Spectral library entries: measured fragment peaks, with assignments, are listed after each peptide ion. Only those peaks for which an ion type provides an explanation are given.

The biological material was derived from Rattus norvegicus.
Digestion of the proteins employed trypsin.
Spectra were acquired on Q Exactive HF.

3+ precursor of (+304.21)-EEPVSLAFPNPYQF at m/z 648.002
- (120.081, 431) (imm F)
- (136.076, 152) (imm Y)
- (166.086, 144) (y1)
- (173.128, 84) (internal SL-CO)
- (184.108, 52) (internal PN-CO)
- (201.123, 64) (internal SL)
- (212.103, 305) (internal PN)
- (233.128, 139) (internal PY-CO)
- (245.129, 30) (internal FP)
- (261.123, 99) (internal PY)
- (272.161, 38) (internal SLA)
- (276.134, 222) (y2-H2O)
- (277.118, 158) (y2-NH3)
- (292.129, 57) (internal YQ)
- (294.145, 74) (y2)
- (305.215, 64) (whole tag)
- (309.155, 38) (internal PNP)
- (359.171, 49) (internal FPN)
- (389.182, 195) (internal PYQ)
- (434.257, 170) (b1)
- (472.220, 48) (internal PNPY)
- (535.305, 46) (a2)
- (537.232, 30) (y4-NH3)
- (545.289, 30) (b2-H2O)
- (554.261, 124) (y4)
- (563.299, 999) (b2)
- (600.277, 45) (internal PNPYQ)
- (660.352, 214) (b3)
- (731.425, 75) (a4)
- (759.421, 306) (b4)
- (765.356, 84) (y6)
- (828.442, 798) (b5-H2O)
- (846.452, 471) (b5)
- (912.425, 36) (y7)
- (941.526, 153) (b6-H2O)
- (959.536, 130) (b6)
- (1030.574, 285) (b7)
- (1149.647, 32) (a8)
- (1177.644, 129) (b8)
Estimated probability: 0.99

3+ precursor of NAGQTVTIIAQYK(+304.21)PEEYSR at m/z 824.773
- (158.092, 361) (a2)
- (169.061, 100) (b2-NH3)
- (173.128, 54) (internal TV-CO)
- (175.119, 55) (y1)
- (186.087, 473) (b2)
- (187.144, 75) (internal TI-CO)
- (201.123, 55) (internal TV)
- (215.139, 75) (internal TI)
- (226.082, 47) (b3-NH3)
- (243.109, 97) (b3)
- (257.124, 44) (internal AGQ)
- (269.124, 112) (internal GQT-H2O)
- (284.159, 58) (internal TVT-H2O)
- (287.135, 68) (internal GQT)
- (302.171, 67) (internal TVT)
- (305.214, 55) (whole tag)
- (354.141, 35) (b4-NH3)
- (371.167, 65) (b4)
- (425.214, 105) (y3)
- (454.204, 58) (b5-H2O)
- (472.214, 59) (b5)
- (554.255, 104) (y4)
- (763.326, 36) (y6-NH3)
- (780.352, 626) (y6)
- (795.468, 74) (internal AQYK(+304.21))
- (1212.654, 248) (y7)
- (1375.717, 395) (y8)
- (1486.753, 130) (y9-NH3)
- (1503.775, 393) (y9)
- (1557.784, 38) (y10-NH3)
- (1574.812, 999) (y10)
- (1670.863, 64) (y11-NH3)
- (1687.896, 938) (y11)
- (1800.979, 387) (y12)
- (1884.007, 68) (y13-H2O)
- (1902.027, 983) (y13)
- (2001.096, 304) (y14)
- (2102.146, 307) (y15)
- (2287.226, 89) (y17)
Estimated probability: 0.99

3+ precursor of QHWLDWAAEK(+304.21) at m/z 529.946
- (110.071, 289) (imm H)
- (115.087, 54) (internal AA-CO)
- (143.081, 44) (internal AA)
- (159.092, 739) (imm W)
- (173.092, 155) (internal AE-CO)
- (201.087, 90) (internal AE)
- (226.164, 53) (y1²⁺)
- (248.114, 169) (b2-H2O)
- (249.098, 302) (b2-NH3)
- (266.125, 167) (b2)
- (305.214, 211) (whole tag)
- (324.145, 54) (internal HW)
- (415.198, 48) (internal WLD)
- (434.193, 47) (b3-H2O)
- (435.177, 194) (b3-NH3)
- (451.320, 999) (y1)
- (452.204, 192) (b3)
- (547.278, 45) (b4-H2O)
- (548.259, 57) (b4-NH3)
- (552.256, 66) (internal HWLD)
- (562.352, 343) (y2-H2O)
- (565.288, 45) (b4)
- (580.363, 630) (y2)
- (651.400, 563) (y3)
- (662.304, 197) (b5-H2O)
- (663.287, 318) (b5-NH3)
- (680.315, 199) (b5)
- (722.437, 95) (y4)
- (838.399, 97) (a6)
- (848.378, 78) (b6-H2O)
- (866.394, 196) (b6)
- (909.436, 39) (a7)
- (920.411, 65) (b7-NH3)
- (937.431, 82) (b7)
Estimated probability: 0.99

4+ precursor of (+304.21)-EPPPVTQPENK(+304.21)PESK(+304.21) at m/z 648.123
- (199.108, 43) (internal PE-CO)
- (227.102, 56) (internal PE)
- (230.113, 59) (internal TQ)
- (294.181, 17) (internal PPV)
- (305.214, 89) (whole tag)
- (341.145, 41) (internal PEN)
- (391.234, 76) (internal PPPV)
- (406.262, 25) (a1)
- (434.257, 490) (b1)
- (451.320, 58) (y1)
- (492.282, 30) (internal PPPVT)
- (531.309, 677) (b2)
- (538.352, 104) (y2)
- (547.352, 38) (internal NK(+304.21))
- (628.362, 342) (b3)
- (667.394, 49) (y3)
- (676.394, 21) (internal ENK(+304.21))
- (725.414, 110) (b4)
- (764.447, 590) (y4)
- (773.447, 253) (internal PENK(+304.21))
- (796.489, 43) (a5)
- (823.965, 42) (y9-H2O²⁺)
- (824.481, 177) (b5)
- (907.520, 71) (b6-H2O)
- (925.531, 70) (b6)
- (999.544, 20) (internal PENK(+304.21)PE)
- (1053.589, 31) (b7)
- (1196.749, 75) (y5)
- (1310.792, 124) (y6)
- (1421.819, 21) (y7-H2O)
- (1439.835, 66) (y7)
- (1519.864, 47) (y8-NH3)
- (1536.886, 999) (y8)
- (1646.935, 25) (y9-H2O)
- (1765.991, 71) (y10)
Estimated probability: 0.99